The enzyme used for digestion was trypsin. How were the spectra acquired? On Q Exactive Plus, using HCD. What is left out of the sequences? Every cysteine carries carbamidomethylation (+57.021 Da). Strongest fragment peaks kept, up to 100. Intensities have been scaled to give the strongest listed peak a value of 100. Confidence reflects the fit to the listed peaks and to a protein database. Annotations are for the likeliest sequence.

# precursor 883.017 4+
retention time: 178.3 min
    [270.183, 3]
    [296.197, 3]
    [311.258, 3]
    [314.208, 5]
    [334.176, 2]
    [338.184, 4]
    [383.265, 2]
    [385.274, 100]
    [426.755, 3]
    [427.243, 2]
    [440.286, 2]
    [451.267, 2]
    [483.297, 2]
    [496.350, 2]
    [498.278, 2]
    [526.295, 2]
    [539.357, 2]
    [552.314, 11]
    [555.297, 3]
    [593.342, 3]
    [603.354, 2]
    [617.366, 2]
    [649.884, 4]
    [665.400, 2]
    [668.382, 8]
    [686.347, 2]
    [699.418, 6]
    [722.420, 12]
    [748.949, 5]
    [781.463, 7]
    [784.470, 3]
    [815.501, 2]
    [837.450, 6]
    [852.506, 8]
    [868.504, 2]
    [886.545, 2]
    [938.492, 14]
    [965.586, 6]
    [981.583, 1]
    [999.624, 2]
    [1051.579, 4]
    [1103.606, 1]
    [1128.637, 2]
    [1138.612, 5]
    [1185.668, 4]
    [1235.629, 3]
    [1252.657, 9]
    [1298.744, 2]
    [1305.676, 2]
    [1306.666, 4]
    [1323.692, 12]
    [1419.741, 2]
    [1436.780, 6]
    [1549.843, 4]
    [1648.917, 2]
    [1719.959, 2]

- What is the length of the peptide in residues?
  It contains 34 residues.

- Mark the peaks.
  338.184 y2 +YR, 451.267 y3 +L, 552.314 y4 +T, 665.400 y5 +I, 722.420 y6 +G, 837.450 y7 +D, 938.492 y8 +T, 1051.579 y9 +L, 526.295 y9++, 1138.612 y10 +S, 1252.657 y11 +N, 1323.692 y12 +A, 1436.780 y13 +I, 1549.843 y14 +L, 1648.917 y15 +V, 1719.959 y16 +A, 314.208 b3 +SII, 868.504 b9, 981.583 b10 +I, 1235.629 y11-NH3, 1305.676 y12-H2O, 1306.666 y12-NH3, 1419.741 y13-NH3, 296.197 b3-H2O, 270.183 internal GLV, 334.176 internal IYG, 383.265 internal LVVA, 498.278 internal PVVMA, 555.297 internal PVVMAG

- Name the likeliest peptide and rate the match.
  SIIPVVMAGIIAIYGLVVAVLIANSLTDGITLYR
ID confidence: 99%

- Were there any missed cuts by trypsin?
  No, none.

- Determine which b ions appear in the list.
  b3, b9 and b10.